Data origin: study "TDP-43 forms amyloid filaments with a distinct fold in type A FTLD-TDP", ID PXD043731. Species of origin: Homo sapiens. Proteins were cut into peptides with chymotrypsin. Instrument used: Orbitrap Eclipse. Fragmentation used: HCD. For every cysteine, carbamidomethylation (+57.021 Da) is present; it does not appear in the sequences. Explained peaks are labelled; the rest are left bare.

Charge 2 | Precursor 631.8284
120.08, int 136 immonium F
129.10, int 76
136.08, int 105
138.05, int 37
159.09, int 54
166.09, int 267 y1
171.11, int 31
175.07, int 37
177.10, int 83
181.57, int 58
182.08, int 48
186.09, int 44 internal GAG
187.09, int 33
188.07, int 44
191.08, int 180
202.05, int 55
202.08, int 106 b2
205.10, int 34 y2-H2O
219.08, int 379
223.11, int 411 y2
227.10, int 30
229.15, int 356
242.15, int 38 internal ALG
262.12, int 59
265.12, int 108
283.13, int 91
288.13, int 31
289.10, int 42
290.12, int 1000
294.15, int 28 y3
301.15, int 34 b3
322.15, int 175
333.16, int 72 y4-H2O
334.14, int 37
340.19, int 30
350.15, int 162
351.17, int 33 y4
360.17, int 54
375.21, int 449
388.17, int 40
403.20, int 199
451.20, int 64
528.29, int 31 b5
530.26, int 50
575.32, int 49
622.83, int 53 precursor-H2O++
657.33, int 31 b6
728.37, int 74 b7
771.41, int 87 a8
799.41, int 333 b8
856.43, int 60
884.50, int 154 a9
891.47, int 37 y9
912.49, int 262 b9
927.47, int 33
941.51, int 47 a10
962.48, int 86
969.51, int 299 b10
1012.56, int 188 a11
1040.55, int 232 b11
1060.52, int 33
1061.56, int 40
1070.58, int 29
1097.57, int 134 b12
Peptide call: SNVAREAALGAGF
Probability: 99%
Mods: none
Chemical formula: C54H87N17O18
Theoretical neutral mass: 1261.6415 Da
Share of listed intensity explained: 41%
Cleavages seen: 11 of 12
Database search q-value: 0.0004
Protein's organism: Homo sapiens
Precursor neutral mass: 1261.642 Da